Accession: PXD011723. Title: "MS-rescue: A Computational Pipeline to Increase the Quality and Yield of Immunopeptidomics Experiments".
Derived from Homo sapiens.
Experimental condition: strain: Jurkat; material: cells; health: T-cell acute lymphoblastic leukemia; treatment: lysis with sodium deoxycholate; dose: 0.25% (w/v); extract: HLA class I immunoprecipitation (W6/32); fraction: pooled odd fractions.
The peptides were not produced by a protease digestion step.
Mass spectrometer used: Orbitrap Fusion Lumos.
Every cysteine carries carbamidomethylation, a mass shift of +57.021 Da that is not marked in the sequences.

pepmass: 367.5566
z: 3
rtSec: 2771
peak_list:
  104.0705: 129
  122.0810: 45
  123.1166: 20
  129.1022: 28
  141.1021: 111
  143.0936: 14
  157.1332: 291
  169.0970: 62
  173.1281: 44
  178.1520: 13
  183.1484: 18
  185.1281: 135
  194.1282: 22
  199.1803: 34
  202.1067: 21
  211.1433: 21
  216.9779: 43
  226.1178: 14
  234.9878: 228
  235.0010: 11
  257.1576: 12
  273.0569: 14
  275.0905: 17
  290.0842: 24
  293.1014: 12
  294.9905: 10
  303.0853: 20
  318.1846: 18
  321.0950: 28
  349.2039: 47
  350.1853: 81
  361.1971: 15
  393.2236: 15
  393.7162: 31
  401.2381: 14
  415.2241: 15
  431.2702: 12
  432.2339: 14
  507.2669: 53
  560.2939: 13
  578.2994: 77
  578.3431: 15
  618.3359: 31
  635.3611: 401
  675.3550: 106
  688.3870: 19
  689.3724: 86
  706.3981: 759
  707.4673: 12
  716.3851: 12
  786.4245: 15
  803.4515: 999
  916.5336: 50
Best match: ALLPAGFRQK (confidence 99%)
Modified residues: none | Calculated mass: 1099.6502 Da | Error: -2.0 ppm | Explained intensity: 72% | Backbone bonds with an ion: 6 of 9 | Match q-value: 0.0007 | Taxon: Homo sapiens | Neutral mass: 1099.648 Da
Annotated peaks: 431.2702: y3, 578.3431: y4, 635.3611: y5, 318.1846: y5^2+, 706.3981: y6, 803.4515: y7, 916.5336: y8, 185.1281: b2, 129.1022: y1-H2O, 618.3359: y5-NH3, 689.3724: y6-NH3, 786.4245: y7-NH3, 393.7162: y7-NH3^2+, 157.1332: a2, 141.1021: int(PA-CO), 169.0970: int(PA), 183.1484: int(LP-CO), 211.1433: int(LP), 226.1178: int(PAG), 361.1971: int(GFR), 432.2339: int(FRQ)